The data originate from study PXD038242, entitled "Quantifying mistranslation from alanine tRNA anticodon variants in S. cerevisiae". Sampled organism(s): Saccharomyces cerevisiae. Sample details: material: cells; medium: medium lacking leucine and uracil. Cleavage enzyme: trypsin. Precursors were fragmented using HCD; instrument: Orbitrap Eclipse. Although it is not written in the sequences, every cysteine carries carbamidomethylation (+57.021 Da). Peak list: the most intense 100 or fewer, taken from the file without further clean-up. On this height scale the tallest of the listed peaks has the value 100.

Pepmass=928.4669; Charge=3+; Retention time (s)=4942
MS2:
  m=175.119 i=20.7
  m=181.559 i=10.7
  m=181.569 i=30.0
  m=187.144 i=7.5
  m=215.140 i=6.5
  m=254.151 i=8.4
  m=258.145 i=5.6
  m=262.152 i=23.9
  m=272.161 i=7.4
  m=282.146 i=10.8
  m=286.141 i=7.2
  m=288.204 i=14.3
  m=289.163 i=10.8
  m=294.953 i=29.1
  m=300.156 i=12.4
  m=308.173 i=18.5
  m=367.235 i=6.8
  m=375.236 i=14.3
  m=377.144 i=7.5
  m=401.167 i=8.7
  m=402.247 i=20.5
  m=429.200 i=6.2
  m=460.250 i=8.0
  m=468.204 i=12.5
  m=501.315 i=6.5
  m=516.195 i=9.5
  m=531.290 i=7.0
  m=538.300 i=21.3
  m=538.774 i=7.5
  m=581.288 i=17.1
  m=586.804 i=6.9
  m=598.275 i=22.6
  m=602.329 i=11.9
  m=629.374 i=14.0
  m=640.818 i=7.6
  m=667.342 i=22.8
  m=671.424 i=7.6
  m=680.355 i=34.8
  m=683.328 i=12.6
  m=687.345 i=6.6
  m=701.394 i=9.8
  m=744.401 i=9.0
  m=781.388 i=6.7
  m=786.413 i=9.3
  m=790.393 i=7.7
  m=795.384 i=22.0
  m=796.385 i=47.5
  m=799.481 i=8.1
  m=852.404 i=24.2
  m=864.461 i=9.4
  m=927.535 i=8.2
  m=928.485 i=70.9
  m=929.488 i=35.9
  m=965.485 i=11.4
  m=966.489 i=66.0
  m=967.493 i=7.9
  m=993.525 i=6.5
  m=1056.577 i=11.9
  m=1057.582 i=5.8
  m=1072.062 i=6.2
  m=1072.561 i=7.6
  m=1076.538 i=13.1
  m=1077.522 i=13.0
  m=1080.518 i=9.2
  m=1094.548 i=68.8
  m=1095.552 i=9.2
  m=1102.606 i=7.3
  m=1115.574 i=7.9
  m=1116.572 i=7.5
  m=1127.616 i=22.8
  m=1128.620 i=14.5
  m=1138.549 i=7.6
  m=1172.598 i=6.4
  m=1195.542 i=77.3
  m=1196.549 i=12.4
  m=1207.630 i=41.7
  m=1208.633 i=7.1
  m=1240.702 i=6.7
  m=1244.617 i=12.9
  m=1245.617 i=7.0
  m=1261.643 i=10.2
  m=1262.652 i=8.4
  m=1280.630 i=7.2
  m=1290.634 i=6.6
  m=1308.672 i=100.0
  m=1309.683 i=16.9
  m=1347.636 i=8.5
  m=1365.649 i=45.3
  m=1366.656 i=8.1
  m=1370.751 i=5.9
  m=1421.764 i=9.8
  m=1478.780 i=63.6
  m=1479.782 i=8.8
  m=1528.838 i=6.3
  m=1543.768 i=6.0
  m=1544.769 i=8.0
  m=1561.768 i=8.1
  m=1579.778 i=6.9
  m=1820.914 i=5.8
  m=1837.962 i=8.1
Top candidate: TGW(diox)LVEIVNYNVENQQYVAAGDLR (0.40) / none of these (0.60)
Measured neutral mass: 2782.379 Da
Ion assignments:
- 175.119: y(1)
- 288.204: y(2)
- 377.144: b(3)
- 460.250: y(4)
- 531.290: y(5)
- 602.329: y(6)
- 701.394: y(7)
- 864.461: y(8)